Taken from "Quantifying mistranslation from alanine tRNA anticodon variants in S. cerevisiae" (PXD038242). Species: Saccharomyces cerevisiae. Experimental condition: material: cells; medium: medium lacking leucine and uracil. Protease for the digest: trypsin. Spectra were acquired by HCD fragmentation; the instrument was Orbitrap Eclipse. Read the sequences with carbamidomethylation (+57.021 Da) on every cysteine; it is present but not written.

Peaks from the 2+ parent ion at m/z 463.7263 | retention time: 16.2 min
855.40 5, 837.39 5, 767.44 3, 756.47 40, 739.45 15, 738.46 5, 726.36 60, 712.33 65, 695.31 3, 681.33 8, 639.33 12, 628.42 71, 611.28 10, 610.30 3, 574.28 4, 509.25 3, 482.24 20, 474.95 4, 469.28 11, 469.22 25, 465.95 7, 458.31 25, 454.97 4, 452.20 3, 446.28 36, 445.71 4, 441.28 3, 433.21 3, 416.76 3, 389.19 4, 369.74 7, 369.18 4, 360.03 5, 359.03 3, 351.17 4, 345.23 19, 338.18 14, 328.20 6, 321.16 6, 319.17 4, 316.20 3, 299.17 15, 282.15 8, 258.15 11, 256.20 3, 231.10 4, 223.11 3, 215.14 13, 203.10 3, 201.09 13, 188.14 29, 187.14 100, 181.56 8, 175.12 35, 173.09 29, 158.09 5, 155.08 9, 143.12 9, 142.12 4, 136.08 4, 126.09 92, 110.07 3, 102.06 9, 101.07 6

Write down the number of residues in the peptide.
It has 7 residues.

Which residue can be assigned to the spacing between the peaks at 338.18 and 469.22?
Here the gap is 131.04, a match for methionine (M) with its residue mass of 131.04.

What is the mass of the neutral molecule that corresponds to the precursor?
First m/z − 1.00728, then × 2: 925.438 Da.

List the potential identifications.
AESK(+42.01)MYR
Confidence: 0.99
Next best: none found

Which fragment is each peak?
- y1, 175.12
- y2, 338.18
- y3, 469.22
- y4, 639.33
- y5, 726.36
- y6, 855.40
- b2, 201.09
- y1-NH3, 158.09
- y2-NH3, 321.16
- y3-NH3, 452.20
- y6-H2O, 837.39
- a2, 173.09
- int. SK(+42.01)M, 389.19
- E immonium, 102.06
- K(ac)-NH3 immonium, 126.09
- Y immonium, 136.08
- K(ac) immonium, 143.12

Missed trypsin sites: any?
No missed cleavages.

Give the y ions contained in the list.
y1, y2, y3, y4, y5 and y6.

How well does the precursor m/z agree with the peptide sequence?
+5.7 ppm, based on a calculated m/z of 463.7237.

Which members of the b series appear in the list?
b2.